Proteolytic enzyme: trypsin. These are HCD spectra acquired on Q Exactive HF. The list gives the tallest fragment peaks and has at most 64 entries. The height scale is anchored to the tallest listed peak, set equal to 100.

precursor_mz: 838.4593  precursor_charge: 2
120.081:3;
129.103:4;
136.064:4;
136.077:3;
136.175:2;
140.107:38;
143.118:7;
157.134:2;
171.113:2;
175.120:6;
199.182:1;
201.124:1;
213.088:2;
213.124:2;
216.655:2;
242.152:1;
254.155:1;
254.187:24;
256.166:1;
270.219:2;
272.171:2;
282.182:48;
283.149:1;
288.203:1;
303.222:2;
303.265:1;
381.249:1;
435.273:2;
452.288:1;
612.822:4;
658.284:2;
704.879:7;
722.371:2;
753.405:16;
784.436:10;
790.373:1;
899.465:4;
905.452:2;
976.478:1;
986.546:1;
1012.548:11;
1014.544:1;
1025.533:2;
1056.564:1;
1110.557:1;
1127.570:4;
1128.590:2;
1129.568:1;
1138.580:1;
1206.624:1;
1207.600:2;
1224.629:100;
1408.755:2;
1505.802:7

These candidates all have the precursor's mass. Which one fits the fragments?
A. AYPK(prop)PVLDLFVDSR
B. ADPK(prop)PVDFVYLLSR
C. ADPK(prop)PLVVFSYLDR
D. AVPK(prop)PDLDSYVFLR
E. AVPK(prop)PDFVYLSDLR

D, i.e. AVPK(prop)PDLDSYVFLR. Per candidate, the matched b and y ions number 1 for A, 3 for B, 2 for C, 15 for D and 12 for E.

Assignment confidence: strong, 90%
What each peak is: F immonium = 120.081, Y immonium = 136.077, a2 = 143.118, b2 = 171.113, y1 = 175.120, internal-PD = 213.088, internal-PK(prop)-CO = 254.187, internal-PK(prop) = 282.182, y2 = 288.203, internal-VPK(prop) = 381.249, y3 = 435.273, b4 = 452.288, y10++ = 612.822, y11++ = 704.879, internal-PK(prop)PDLD = 722.371, y12++ = 753.405, y6 = 784.436, y7 = 899.465, y8 = 1012.548, y9-NH3 = 1110.557, y9 = 1127.570, y10-H2O = 1206.624, y10-NH3 = 1207.600, y10 = 1224.629, y11 = 1408.755, y12 = 1505.802